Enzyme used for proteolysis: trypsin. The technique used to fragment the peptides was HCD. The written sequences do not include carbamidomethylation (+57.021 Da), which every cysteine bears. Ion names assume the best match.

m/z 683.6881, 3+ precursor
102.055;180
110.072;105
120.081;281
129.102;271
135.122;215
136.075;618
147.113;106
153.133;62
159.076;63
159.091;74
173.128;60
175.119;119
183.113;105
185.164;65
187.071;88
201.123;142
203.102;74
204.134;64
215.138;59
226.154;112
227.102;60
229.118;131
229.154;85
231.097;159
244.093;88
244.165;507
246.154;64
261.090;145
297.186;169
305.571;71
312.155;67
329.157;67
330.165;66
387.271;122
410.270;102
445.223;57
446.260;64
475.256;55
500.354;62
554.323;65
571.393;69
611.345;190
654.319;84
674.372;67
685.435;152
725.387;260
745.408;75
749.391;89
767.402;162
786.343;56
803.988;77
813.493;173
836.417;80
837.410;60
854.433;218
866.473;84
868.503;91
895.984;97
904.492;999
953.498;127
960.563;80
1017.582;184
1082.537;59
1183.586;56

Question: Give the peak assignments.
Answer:
y1 +K[Label:13C(6)]	153.133
y3 +GS	297.186
y4 +L	410.270
y6 +GS	554.323
y7 +G	611.345
y8 +N	725.387
y9 +E	854.433
y10 +V	953.498
y11 +E	1082.537
y12 +T	1183.586
b6	654.319
b7 +L	767.402
b8 +V	866.473
y1-H2O	135.122
y9-H2O	836.417
y9-NH3	837.410
b2-H2O	246.154
b7-H2O	749.391
b9-H2O^2	475.256
a1	102.055
int GAD	244.093
int VTE-H2O	312.155
int VTE	330.165
imm(F)	120.081

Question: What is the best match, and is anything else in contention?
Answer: EK[Label:13C(6)]GADFLVTEVENGGSLGSK[Label:13C(6)]
Match confidence: 0.99